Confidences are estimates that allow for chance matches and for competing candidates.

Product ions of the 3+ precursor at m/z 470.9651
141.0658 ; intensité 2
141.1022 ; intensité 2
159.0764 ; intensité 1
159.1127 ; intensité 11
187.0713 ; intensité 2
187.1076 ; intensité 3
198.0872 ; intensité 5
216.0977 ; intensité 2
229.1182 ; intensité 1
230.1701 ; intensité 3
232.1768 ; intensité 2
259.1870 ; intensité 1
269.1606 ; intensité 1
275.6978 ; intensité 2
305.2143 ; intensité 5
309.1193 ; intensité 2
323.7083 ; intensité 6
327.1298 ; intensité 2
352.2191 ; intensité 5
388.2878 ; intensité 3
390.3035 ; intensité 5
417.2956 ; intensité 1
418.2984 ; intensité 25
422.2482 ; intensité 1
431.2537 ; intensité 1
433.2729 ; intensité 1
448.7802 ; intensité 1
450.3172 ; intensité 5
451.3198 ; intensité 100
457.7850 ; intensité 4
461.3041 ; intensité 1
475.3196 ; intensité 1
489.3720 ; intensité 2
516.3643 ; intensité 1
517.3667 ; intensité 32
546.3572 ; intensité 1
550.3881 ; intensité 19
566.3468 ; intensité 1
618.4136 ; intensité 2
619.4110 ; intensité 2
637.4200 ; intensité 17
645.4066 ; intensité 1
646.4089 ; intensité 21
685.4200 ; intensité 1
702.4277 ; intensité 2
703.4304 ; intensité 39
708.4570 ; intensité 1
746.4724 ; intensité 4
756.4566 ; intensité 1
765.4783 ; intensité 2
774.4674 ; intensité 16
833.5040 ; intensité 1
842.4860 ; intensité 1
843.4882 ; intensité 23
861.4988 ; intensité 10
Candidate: [TMTpro]-LVEGASVK[TMTpro]
Match confidence: almost certain, 99%
Mods: a TMTpro tag on the N-terminus and a TMTpro tag on K8 | Molecular formula: C51[13C]14H113N11[15N]4O18 | Calculated monoisotopic mass: 1409.8739 Da | Share of listed intensity explained: 87% | Bonds covered: 7 of 7 | Source protein: Nestin (NES, P48681) | Taxon: Homo sapiens | Precursor neutral mass: 1409.873 Da | Peptide ends: one end was not made by the enzyme | Order not fixed by the main ion series: none
Fragment annotation: internal-AS-H2O 141.0658, internal-AS 159.0764, internal-SV-CO 159.1127, internal-EG 187.0713, internal-SV 187.1076, internal-GAS-H2O 198.0872, internal-GAS 216.0977, internal-VE 229.1182, y2 2+ 275.6978, intact tag 305.2143, a1 390.3035, b1 418.2984, y1 451.3198, a2 489.3720, b2 517.3667, y2 550.3881, a3 618.4136, y3-H2O 619.4110, y3 637.4200, b3 646.4089, b4-H2O 685.4200, b4 703.4304, y4 708.4570, a5 746.4724, b5-H2O 756.4566, y5 765.4783, b5 774.4674, a6 833.5040, b6-H2O 843.4882, b6 861.4988

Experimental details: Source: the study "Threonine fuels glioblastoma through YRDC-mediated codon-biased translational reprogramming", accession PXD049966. In terms of species, the sample is from Homo sapiens. Sample conditions: strain: GSC456; material: glioblastoma stem cells; health: glioblastoma; fraction: 04. The proteins underwent trypsin digestion. MS2 spectra: HCD, acquired on Orbitrap Fusion Lumos.